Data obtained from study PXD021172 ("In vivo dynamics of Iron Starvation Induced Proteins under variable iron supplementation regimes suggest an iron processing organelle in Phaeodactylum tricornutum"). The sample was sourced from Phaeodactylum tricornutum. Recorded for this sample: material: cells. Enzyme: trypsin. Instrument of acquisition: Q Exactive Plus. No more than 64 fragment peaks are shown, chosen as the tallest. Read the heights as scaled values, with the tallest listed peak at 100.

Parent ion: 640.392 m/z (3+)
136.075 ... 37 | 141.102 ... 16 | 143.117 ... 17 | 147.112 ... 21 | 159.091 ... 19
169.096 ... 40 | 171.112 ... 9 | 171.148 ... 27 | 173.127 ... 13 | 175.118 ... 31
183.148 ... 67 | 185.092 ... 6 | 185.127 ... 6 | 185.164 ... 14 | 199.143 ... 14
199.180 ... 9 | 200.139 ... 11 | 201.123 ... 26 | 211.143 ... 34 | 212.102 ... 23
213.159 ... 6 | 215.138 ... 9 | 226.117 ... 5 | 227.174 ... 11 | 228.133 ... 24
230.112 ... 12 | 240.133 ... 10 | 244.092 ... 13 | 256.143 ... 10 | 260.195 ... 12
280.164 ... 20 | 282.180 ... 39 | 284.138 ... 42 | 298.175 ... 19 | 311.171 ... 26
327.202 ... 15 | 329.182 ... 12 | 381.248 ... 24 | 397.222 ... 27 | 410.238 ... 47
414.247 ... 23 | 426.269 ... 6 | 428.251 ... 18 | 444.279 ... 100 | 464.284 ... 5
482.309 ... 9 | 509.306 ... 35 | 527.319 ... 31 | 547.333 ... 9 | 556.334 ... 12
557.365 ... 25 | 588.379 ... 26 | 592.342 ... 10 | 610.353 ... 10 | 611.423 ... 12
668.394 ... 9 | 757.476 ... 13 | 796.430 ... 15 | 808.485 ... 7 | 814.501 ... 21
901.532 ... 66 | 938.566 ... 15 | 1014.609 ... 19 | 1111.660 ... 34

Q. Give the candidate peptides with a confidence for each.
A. VVQTVPALPLSGSILPSIK (confidence 0.99)

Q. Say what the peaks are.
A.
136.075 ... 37 [?] | 141.102 ... 16 [?] | 143.117 ... 17 [?] | 147.112 ... 21 [y1] | 159.091 ... 19 [?]
169.096 ... 40 [?] | 171.112 ... 9 [?] | 171.148 ... 27 [a2] | 173.127 ... 13 [?] | 175.118 ... 31 [?]
183.148 ... 67 [?] | 185.092 ... 6 [?] | 185.127 ... 6 [?] | 185.164 ... 14 [?] | 199.143 ... 14 [b2]
199.180 ... 9 [?] | 200.139 ... 11 [?] | 201.123 ... 26 [?] | 211.143 ... 34 [?] | 212.102 ... 23 [?]
213.159 ... 6 [?] | 215.138 ... 9 [?] | 226.117 ... 5 [?] | 227.174 ... 11 [?] | 228.133 ... 24 [?]
230.112 ... 12 [?] | 240.133 ... 10 [?] | 244.092 ... 13 [?] | 256.143 ... 10 [?] | 260.195 ... 12 [y2]
280.164 ... 20 [TVP-H2O internal] | 282.180 ... 39 [PAL internal] | 284.138 ... 42 [?] | 298.175 ... 19 [TVP internal] | 311.171 ... 26 [VQT-H2O internal]
327.202 ... 15 [b3] | 329.182 ... 12 [VQT internal] | 381.248 ... 24 [VPAL internal] | 397.222 ... 27 [?] | 410.238 ... 47 [b4-H2O]
414.247 ... 23 [?] | 426.269 ... 6 [y4-H2O] | 428.251 ... 18 [b4] | 444.279 ... 100 [y4] | 464.284 ... 5 [?]
482.309 ... 9 [?] | 509.306 ... 35 [b5-H2O] | 527.319 ... 31 [b5] | 547.333 ... 9 [y11-H2O^2] | 556.334 ... 12 [y11^2]
557.365 ... 25 [y5] | 588.379 ... 26 [?] | 592.342 ... 10 [?] | 610.353 ... 10 [?] | 611.423 ... 12 [?]
668.394 ... 9 [?] | 757.476 ... 13 [y7] | 796.430 ... 15 [?] | 808.485 ... 7 [b8] | 814.501 ... 21 [y8]
901.532 ... 66 [y9] | 938.566 ... 15 [?] | 1014.609 ... 19 [y10] | 1111.660 ... 34 [y11]

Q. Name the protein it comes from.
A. Uncharacterized protein (PHATRDRAFT_49647, B7GBB7), residues 567 to 585.

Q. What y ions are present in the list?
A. y1, y2, y4, y5, y7, y8, y9, y10 and y11.